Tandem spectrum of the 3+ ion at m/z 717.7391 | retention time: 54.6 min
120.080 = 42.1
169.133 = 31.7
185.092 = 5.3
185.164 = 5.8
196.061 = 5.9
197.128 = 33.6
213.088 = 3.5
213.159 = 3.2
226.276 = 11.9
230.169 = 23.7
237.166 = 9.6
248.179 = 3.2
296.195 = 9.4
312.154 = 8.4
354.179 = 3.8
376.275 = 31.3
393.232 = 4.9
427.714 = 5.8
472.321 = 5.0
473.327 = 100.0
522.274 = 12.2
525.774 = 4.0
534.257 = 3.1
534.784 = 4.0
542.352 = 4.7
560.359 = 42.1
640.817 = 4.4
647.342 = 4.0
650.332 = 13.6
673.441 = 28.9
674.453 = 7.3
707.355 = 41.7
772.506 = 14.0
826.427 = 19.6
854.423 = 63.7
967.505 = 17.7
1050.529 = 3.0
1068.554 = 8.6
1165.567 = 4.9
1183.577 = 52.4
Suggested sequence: (tmt)-YEQGFITDPVVLSPK(tmt)
Probability correct: 0.99
Also possible: none
Modifications: a TMT 6/10/11-plex tag on the N-terminus and a TMT 6/10/11-plex tag on K15
Formula: C95[13C]8H161N19[15N]2O28
Theoretical neutral mass: 2150.2029 Da
Cleavages seen: 13 of 14
Protein: Inosine-5'-monophosphate dehydrogenase 2 (IMPDH2, P12268)
Location: 110-124
Measured neutral mass: 2150.195 Da
Residues whose order the peaks leave open: P9-V10
Labelled peaks:
120.080 → immonium F
169.133 → internal PV-CO
185.092 → internal SP
185.164 → internal VL-CO
197.128 → internal PV
213.088 → internal DP
213.159 → internal VL
230.169 → intact tag
237.166 → y2 2+
296.195 → internal PVV
312.154 → internal DPV
376.275 → y1
393.232 → b1
473.327 → y2
522.274 → b2
542.352 → y3-H2O
560.359 → y3
650.332 → b3
673.441 → y4
707.355 → b4
772.506 → y5
826.427 → a5
854.423 → b5
967.505 → b6
1068.554 → b7
1165.567 → b8-H2O
1183.577 → b8

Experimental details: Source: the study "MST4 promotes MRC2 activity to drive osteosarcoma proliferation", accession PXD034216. The sample was obtained from Homo sapiens. The sample: strain: SaOS-2; material: osteosarcoma cells; tmt mix: MST4 overexpression and empty vector control, three replicates each. Enzyme: trypsin. Which instrument and fragmentation? Orbitrap Fusion and HCD.